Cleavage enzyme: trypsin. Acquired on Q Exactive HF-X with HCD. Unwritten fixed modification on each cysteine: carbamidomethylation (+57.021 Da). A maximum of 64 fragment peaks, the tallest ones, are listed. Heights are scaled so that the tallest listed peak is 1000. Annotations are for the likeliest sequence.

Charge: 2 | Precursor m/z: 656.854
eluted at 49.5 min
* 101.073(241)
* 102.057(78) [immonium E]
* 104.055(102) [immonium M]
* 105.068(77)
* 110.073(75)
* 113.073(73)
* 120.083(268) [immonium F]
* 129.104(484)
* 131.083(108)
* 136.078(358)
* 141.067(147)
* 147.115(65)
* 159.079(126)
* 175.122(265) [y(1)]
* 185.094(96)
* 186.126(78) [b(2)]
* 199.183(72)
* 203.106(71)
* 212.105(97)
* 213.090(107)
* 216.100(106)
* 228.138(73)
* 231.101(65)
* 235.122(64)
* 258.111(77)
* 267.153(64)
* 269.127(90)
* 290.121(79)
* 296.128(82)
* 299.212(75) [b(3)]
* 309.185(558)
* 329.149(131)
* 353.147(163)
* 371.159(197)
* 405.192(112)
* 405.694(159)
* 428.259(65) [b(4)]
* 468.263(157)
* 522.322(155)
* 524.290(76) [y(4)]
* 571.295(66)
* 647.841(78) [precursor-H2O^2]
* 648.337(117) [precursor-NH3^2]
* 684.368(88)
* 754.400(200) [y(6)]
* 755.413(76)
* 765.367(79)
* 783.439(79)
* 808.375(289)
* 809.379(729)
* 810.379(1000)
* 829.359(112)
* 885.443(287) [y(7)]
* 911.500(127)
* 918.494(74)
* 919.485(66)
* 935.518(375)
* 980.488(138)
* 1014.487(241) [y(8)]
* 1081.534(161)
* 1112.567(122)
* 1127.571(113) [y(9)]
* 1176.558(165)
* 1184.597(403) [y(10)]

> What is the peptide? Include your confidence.
KGLEMVMTTFR 0.99

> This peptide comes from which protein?
Protein GrpE (grpE, A0AAW9JZN9, Carnobacterium maltaromaticum), residues 109 to 119.